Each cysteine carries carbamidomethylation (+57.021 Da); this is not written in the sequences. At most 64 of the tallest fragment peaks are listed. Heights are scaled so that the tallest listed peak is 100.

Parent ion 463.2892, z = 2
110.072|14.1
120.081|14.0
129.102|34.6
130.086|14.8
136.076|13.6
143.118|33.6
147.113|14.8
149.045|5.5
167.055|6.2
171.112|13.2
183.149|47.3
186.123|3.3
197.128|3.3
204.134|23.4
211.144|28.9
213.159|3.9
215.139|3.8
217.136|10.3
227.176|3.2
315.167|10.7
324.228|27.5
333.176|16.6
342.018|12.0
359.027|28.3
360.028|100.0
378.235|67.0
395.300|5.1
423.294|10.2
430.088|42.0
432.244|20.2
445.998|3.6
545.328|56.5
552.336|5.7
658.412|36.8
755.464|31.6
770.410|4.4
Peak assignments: y1 = 147.11; y2 = 204.13; y3 = 333.18; y4 = 432.24; y5 = 545.33; y6 = 658.41; y7 = 755.46; y7++ = 378.24; b2 = 171.11; y1-H2O = 129.10; y1-NH3 = 130.09; y2-H2O = 186.12; y3-H2O = 315.17; a2 = 143.12; int PL-CO = 183.15; int PL = 211.14; int LV = 213.16; int LL = 227.18; int PLL = 324.23; int PLLV = 423.29; int PLLVE = 552.34
Call: VAPLLVEGK [0.99]
Modified residues: none
Cleavages seen: 7 of 8
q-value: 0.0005
Precursor neutral mass: 924.564 Da

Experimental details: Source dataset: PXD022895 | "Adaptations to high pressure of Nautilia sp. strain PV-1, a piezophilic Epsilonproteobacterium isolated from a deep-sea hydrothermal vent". The sample was obtained from Nautilia sp. PV-1. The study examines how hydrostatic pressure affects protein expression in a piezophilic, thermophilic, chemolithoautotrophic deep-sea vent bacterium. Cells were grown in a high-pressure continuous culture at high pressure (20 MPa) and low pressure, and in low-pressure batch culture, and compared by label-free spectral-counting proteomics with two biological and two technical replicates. Sample details: strain: PV-1; material: cells; genome: NZ_CP026530. Protease: trypsin. The mass spectrometer used for acquisition was Q Exactive HF.